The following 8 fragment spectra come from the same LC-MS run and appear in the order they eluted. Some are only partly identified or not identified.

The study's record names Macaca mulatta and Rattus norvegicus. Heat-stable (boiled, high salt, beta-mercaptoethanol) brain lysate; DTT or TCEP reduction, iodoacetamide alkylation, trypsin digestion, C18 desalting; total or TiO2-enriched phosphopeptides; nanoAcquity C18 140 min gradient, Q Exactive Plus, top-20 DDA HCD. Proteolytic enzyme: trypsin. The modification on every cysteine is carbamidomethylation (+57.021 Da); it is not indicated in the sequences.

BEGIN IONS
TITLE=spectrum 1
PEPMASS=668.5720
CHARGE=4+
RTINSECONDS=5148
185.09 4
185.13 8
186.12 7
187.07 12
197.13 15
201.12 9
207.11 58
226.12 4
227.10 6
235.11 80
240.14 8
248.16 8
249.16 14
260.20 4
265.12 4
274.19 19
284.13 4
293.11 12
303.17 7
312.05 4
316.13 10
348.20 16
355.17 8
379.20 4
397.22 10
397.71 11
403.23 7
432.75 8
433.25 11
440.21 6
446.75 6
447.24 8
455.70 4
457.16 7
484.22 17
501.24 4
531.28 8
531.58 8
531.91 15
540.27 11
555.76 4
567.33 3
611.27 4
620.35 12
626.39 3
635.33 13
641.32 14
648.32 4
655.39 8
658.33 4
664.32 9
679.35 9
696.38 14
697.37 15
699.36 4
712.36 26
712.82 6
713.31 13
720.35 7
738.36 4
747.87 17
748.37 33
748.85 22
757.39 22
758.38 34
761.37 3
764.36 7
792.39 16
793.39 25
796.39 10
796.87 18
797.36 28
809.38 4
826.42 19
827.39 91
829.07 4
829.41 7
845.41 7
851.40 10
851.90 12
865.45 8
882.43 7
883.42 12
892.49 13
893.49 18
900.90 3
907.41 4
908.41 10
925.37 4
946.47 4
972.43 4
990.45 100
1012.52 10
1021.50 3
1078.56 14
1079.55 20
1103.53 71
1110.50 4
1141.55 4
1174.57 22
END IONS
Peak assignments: y2 274.19; y3 403.23; y6 758.38; y7 925.37; y9 1110.50; y9^2 555.76; y11^2 713.31; y13^2 797.36; y13^3 531.91; y22^3 829.07; b2 187.07; b3 284.13; b5 440.21; b9 882.43; b11 1078.56; y7-H3PO4 827.39; y9-H3PO4 1012.52; y10-H3PO4 1141.55; y10-H2O^2 611.27; y11-H3PO4^2 664.32; y13-H3PO4^2 748.37; b17-NH3^2 865.45; b20-H3PO4^2 1021.50; int. PAWE 484.22; int. PVGGQK 567.33
Top hit: GEPVGGQKEPVPAWEGKS[Phospho]PEQ[Deamidated]EVR
Certainty: 0.65
Alternative assignments: GEPVGGQKEPVPAWEGKS[Phospho]PEQEVR at M+1 (prob. 0.25)
Either deamidation, or the instrument picked a heavier isotope.

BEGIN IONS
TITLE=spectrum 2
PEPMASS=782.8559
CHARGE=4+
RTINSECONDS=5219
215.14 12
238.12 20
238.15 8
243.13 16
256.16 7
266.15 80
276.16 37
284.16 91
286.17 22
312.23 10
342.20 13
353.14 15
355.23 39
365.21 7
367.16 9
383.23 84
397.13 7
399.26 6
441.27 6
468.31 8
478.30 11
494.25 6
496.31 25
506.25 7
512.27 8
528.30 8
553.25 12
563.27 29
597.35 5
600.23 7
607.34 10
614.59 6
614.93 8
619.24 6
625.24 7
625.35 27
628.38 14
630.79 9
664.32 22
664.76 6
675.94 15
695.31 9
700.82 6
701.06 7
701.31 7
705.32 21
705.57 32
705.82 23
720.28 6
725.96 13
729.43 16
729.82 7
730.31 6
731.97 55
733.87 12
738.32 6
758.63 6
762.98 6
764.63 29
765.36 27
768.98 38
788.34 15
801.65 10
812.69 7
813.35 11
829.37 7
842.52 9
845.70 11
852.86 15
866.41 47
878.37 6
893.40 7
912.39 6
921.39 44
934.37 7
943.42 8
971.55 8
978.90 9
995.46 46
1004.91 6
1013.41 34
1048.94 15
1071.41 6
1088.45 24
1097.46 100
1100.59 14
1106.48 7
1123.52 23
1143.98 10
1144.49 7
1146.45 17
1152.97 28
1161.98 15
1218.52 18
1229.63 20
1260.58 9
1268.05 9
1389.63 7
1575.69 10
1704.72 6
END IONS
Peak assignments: y2 276.16; y4 506.25; y5 563.27; y6 664.32; y7 765.36; y8 866.41; y9 995.46; y10 1123.52; y11 1260.58; y11^2 630.79; y12 1389.63; y12^2 695.31; y14 1575.69; y14^2 788.34; y15 1704.72; y15^2 852.86; y16^2 921.39; y16^3 614.59; y17^2 978.90; y20^2 1146.45; y20^3 764.63; y23^3 878.37; y26^4 729.82; b5 496.31; y10-NH3 1106.48; y10-H2O^2 553.25; y16-H2O^2 912.39; y18-H3PO4^2 1013.41; y19-H3PO4^2 1048.94; y20-H3PO4^2 1097.46; y21-H3PO4^2 1161.98; y22-H3PO4^2 1218.52; y23-H3PO4^2 1268.05; b5-H2O 478.30; a5 468.31; int. PSV-H2O 266.15; int. PSV 284.16; int. SVV 286.17; int. VVI 312.23; int. VIE 342.20; int. PSVV 383.23; int. SVVI 399.26; int. VVIE 441.27; int. PSVVIE 625.35; y16^3 M+1 614.93
Top hit: VIPSVVIEPAS[Phospho]N[Deamidated]HEGEEHQETTTGTETR
Certainty: 0.90
Calculated mass: 3127.3983 Da
Bonds covered: 17 of 27
Protein: Amphiphysin (Amph, O08838)
Species: Rattus norvegicus

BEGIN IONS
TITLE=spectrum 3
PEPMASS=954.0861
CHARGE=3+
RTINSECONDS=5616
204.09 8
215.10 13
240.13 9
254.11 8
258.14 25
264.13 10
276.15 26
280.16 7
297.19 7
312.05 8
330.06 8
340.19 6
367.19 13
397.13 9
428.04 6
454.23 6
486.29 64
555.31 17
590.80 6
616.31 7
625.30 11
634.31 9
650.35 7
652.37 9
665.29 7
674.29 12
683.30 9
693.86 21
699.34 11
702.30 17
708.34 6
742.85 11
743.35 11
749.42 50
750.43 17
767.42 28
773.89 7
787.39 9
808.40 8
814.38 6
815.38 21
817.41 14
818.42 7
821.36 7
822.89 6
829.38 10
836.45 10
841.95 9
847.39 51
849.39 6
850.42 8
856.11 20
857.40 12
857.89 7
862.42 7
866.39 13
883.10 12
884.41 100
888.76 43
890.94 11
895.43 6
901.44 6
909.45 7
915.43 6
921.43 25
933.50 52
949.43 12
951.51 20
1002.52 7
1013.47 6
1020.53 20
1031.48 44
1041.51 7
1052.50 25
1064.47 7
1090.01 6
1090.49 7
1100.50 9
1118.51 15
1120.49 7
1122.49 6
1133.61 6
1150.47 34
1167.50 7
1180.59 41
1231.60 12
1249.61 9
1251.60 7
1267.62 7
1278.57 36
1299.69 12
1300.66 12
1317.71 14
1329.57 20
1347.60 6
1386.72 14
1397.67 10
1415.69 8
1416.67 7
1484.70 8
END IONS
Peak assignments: y2 276.15; y4 486.29; y7 847.39; y9 1031.48; y10 1118.51; y11 1231.60; b2 215.10; b6 702.30; b7 815.38; b10 1150.47; b11 1278.57; b12^2 683.30; y2-H2O 258.14; y5-H3PO4 555.31; y6-H3PO4 652.37; y7-H3PO4 749.42; y7-H2O 829.38; y8-H3PO4 836.45; y9-H3PO4 933.50; y9-H2O 1013.47; y10-H3PO4 1020.53; y10-H2O 1100.50; y11-H3PO4 1133.61; y13-H3PO4 1397.67; y13-H3PO4^2 699.34; y14-H3PO4 1484.70; y14-H3PO4^2 742.85; y17-H3PO4^2 890.94; b8-H3PO4 884.41; b10-H3PO4 1052.50; b11-H3PO4 1180.59; b11-H3PO4^2 590.80; b12-H3PO4 1267.62; b12-H3PO4^2 634.31; b15-H3PO4^2 822.89; b16-H3PO4^2 866.39; a7 787.39; p-H3PO4^3 921.43; int. PAK 297.19; int. PIE 340.19; y14-H3PO4^2 M+1 743.35
Top hit: DVSDERLS[Phospho]PAKSPS[Phospho]LSPSPPS[Phospho]PIEK
Certainty: 0.85
Alternative assignments: DVSDERLS[Phospho]PAKS[Phospho]PSLSPSPPS[Phospho]PIEK (prob. 0.15)
These differ only in where the modification sits.
Calculated mass: 2859.2382 Da
Bonds covered: 12 of 24
Protein: Microtubule-associated protein 1B (Map1b, P15205)
Species: Rattus norvegicus

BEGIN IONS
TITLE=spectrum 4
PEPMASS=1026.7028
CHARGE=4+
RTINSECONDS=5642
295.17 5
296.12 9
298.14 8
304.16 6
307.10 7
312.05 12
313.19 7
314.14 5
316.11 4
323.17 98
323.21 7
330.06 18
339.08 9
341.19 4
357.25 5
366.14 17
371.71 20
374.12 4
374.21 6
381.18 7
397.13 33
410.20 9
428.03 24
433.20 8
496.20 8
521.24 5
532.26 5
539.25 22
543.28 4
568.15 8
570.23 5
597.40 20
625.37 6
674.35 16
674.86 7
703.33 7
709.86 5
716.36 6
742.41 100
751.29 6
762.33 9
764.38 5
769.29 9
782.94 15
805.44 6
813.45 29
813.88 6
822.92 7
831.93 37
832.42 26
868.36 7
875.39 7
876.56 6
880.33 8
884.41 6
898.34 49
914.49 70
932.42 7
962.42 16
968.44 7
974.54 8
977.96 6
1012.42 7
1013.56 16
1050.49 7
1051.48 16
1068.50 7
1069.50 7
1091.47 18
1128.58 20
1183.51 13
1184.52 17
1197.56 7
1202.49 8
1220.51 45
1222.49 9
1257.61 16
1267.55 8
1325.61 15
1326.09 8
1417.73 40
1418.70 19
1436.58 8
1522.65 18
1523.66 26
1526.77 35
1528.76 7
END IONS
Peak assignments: y2 304.16; y3 433.20; y4 532.26; y6 742.41; y6^2 371.71; y7 813.45; y8 914.49; y9 1013.56; y10 1128.58; y11 1257.61; y14 1526.77; b3 314.14; b5 539.25; b11 1091.47; b14 1436.58; y25-NH3^2 1325.61; b3-H2O 296.12; b5-H2O 521.24; int. AED 316.11; int. PPQ 323.17; int. PPAD 381.18; int. SPPQ 410.20; int. PPADD 496.20
Top hit: ESPPQPPADDGSEEPGS[Phospho]ETSDAKSTPTAEDVTAPLVEER at M+1
Certainty: 0.20
Alternative assignments: ESPPQPPADDGSEEPGSETS[Phospho]DAKSTPTAEDVTAPLVEER at M+1 (prob. 0.20); ESPPQPPADDGSEEPGSETSDAKST[Phospho]PTAEDVTAPLVEER at M+1 (prob. 0.15); ESPPQPPADDGSEEPGSET[Phospho]SDAKSTPTAEDVTAPLVEER at M+1 (prob. 0.10); something else (prob. 0.35)
These differ only in where the modification sits.

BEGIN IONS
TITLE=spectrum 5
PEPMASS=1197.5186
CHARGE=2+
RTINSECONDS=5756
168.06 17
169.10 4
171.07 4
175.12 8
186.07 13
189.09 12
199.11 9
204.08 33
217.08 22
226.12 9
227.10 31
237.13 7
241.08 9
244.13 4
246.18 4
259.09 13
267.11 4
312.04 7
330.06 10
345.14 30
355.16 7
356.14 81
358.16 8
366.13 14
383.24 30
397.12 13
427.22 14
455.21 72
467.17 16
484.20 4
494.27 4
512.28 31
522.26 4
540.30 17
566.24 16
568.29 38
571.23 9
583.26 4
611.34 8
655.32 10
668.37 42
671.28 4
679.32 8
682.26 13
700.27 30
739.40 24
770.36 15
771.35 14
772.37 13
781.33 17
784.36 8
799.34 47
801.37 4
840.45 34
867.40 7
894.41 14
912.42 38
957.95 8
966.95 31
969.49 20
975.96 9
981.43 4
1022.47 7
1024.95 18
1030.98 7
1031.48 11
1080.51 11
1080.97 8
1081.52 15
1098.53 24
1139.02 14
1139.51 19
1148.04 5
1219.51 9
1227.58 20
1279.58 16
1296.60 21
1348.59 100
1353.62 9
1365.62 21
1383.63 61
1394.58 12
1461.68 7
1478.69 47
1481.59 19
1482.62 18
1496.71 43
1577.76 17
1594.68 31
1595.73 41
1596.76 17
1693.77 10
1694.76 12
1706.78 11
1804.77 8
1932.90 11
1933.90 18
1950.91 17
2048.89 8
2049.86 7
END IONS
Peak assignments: y2 246.18; y3 383.24; y4 512.28; y5 611.34; y6 668.37; y7 739.40; y8 840.45; y9 969.49; y10 1098.53; y11 1227.58; y12 1394.58; y13 1481.59; y14 1594.68; y15 1693.77; y18 2048.89; y18^2 1024.95; b2 217.08; b3 345.14; b5 571.23; b6 700.27; b7 799.34; b8 912.42; y4-H2O 494.27; y10-H2O 1080.51; y12-H3PO4 1296.60; y13-H3PO4 1383.63; y14-H3PO4 1496.71; y16-H2O 1804.77; y18-H3PO4 1950.91; y18-H3PO4^2 975.96; b6-H2O 682.26; b7-H2O 781.33; b8-H2O 894.41; b9-H2O 981.43; b19-H3PO4 2049.86; a2 189.09; p-H3PO4^2 1148.04; int. PE-CO 199.11; int. QP 226.12; int. PE 227.10; int. HV 237.13; int. EE-H2O 241.08; int. EE 259.09; int. EH 267.11; int. EQP 355.16; int. PEE 356.14; int. EEV 358.16; int. PEEV 455.21; int. EQPE 484.20; int. PEEVL 568.29; int. PEEVLS 655.32; y15 M+1 1694.76
Top hit: SEQPEEVLSS[Phospho]EEETAGVEHVK at M+1
Certainty: 0.99
Calculated mass: 2392.0319 Da
Bonds covered: 17 of 20
Protein: Receptor-type tyrosine-protein phosphatase N2 (Ptprn2, Q63475)
Species: Rattus norvegicus

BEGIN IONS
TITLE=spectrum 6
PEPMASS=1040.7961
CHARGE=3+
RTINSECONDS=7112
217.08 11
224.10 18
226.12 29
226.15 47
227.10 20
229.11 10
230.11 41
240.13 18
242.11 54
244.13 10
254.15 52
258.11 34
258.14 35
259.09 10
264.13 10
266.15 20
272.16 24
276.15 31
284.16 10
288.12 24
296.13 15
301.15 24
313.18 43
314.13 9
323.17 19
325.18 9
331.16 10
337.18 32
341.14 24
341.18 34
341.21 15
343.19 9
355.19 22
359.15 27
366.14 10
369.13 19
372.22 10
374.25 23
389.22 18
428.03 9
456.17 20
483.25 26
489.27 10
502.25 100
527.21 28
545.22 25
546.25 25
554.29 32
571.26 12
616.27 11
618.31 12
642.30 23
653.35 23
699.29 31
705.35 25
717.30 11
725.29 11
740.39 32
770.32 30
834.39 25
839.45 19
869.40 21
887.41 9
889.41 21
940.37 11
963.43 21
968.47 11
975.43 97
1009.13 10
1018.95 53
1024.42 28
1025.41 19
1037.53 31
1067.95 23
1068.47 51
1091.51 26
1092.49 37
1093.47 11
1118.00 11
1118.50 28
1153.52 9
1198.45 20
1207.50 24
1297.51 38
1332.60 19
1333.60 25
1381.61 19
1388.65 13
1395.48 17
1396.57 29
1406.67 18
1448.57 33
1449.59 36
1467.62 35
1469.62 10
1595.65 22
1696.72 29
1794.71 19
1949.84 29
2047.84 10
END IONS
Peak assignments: y2 276.15; y4 502.25; y15 1794.71; y18 2047.84; y18^2 1024.42; y19^2 1067.95; y26^2 1381.61; b3 230.11; b4 359.15; b6 545.22; b8 717.30; b10 887.41; y2-H2O 258.14; y5-H3PO4 571.26; y6-H3PO4 642.30; y15-H3PO4 1696.72; y18-H3PO4 1949.84; y18-H3PO4^2 975.43; y19-H3PO4^2 1018.95; y20-H3PO4^2 1068.47; y22-H3PO4^2 1153.52; y26-H3PO4^2 1332.60; b4-H2O 341.14; b6-H2O 527.21; b8-H2O 699.29; b9-H2O 770.32; b10-H2O 869.40; b11-H2O 968.47; a4 331.16; int. SPG-H2O 224.10; int. ATA-H2O 226.12; int. SPG 242.11; int. ATA 244.13; int. PGV 254.15; int. AEG 258.11; int. VSP-H2O 266.15; int. TAV 272.16; int. VSP 284.16; int. SAE 288.12; int. VSPG 341.18; int. ATAV 343.19; int. PGVT 355.19
Top hit: ASAEGEATAVVSPGVTQ[Deamidated]AVVEEHCAS[Phospho]PEEK
Certainty: 0.90
Calculated mass: 3119.3642 Da
Bonds covered: 10 of 29
Protein: Microtubule-associated protein 1B (Map1b, P15205)
Species: Rattus norvegicus

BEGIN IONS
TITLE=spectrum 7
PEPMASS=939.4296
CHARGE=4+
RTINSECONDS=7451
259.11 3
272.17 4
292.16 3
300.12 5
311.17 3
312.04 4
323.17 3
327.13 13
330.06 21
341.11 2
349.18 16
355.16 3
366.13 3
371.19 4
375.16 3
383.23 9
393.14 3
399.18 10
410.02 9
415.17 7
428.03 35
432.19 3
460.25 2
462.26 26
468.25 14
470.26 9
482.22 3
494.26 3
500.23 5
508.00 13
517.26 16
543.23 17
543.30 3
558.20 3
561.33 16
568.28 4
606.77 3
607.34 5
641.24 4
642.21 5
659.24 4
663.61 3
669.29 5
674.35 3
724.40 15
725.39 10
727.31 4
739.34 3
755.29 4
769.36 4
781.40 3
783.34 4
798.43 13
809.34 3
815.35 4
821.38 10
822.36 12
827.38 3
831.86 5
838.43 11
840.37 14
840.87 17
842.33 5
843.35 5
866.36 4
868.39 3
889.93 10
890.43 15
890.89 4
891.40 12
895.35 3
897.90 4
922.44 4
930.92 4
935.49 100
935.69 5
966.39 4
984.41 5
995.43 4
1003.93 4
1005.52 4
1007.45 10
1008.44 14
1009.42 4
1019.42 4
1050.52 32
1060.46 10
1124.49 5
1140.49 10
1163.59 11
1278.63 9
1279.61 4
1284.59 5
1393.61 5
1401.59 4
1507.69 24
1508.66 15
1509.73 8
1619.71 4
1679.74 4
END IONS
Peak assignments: y3 349.18; y4 462.26; y5 561.33; y6 724.40; y7 838.43; y8 935.49; y8^2 468.25; y9 1050.52; y10 1163.59; y11 1278.63; y14 1507.69; b4 415.17; b5 543.23; b7 727.31; b8 842.33; b12^2 669.29; b14^2 783.34; b15 1679.74; b15^2 840.37; b18^2 1003.93; b19^2 1060.46; b20^2 1124.49; y5-H2O^2 272.17; b7-H2O^2 355.16; b15-NH3^2 831.86; b26-H2O^2 1401.59; int. PSD 300.12; int. NPD 327.13; int. PNY 375.16; int. PNYVLS 674.35; b15^2 M+1 840.87
Top hit: HGGYQPSDEHKTDLNPDN[Deamidated]LQGGDDLDPNYVLSSR
Certainty: 0.75
Alternative assignments: HGGYQPSDEHKTDLN[Deamidated]PDNLQGGDDLDPNYVLSSR (prob. 0.15)
These differ only in where the modification sits.
Protein: Creatine kinase B-type (Ckb, P07335)
Species: Rattus norvegicus

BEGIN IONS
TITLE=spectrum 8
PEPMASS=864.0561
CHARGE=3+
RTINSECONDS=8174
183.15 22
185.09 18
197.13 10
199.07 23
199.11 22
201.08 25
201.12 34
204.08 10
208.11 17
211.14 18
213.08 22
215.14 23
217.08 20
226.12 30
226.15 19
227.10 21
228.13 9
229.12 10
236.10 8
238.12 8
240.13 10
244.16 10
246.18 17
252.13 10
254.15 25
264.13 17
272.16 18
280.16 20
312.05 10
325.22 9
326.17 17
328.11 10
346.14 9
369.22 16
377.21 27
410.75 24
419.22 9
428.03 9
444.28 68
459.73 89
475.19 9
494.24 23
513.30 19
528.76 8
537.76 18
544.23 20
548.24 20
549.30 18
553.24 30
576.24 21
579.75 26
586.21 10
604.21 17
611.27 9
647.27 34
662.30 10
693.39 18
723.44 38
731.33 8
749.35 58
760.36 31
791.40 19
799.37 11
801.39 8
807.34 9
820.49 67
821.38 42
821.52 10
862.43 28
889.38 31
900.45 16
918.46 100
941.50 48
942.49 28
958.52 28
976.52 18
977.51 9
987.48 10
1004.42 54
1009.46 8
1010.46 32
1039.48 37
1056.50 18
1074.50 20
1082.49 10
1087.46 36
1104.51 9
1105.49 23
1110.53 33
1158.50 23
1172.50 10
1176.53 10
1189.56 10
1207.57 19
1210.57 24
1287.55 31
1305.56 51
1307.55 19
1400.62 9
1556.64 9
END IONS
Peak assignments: y2 246.18; y4 444.28; y5 611.27; y8 918.46; y8^2 459.73; y10 1172.50; b2 199.11; b5 576.24; b6 647.27; b7 760.36; b9 1004.42; b10 1105.49; b11 1176.53; b12 1305.56; y5-H3PO4 513.30; y7-H3PO4 723.44; y8-H3PO4 820.49; y8-H2O 900.45; y8-H3PO4^2 410.75; y9-H3PO4 987.48; y9-H3PO4^2 494.24; y10-H3PO4 1074.50; y10-H3PO4^2 537.76; y20-NH3^2 1104.51; b6-H3PO4 549.30; b10-H2O 1087.46; b11-H2O 1158.50; b12-H3PO4 1207.57; b12-H2O 1287.55; b13-H2O 1400.62; a5 548.24; int. PL-CO 183.15; int. DT-H2O 199.07; int. AE 201.08; int. LS 201.12; int. PL 211.14; int. DT 217.08; int. PS[Phospho]PL 475.19
Top hit: TPS[Phospho]PLALEDTAELSS[Phospho]PPLS[Phospho]PTVK
Certainty: 0.80
Alternative assignments: T[Phospho]PSPLALEDTAELSS[Phospho]PPLS[Phospho]PTVK (prob. 0.15)
These differ only in where the modification sits.
Protein: Lymphocyte-specific protein 1 (Lsp1, A0A8I5ZYW3)
Species: Rattus norvegicus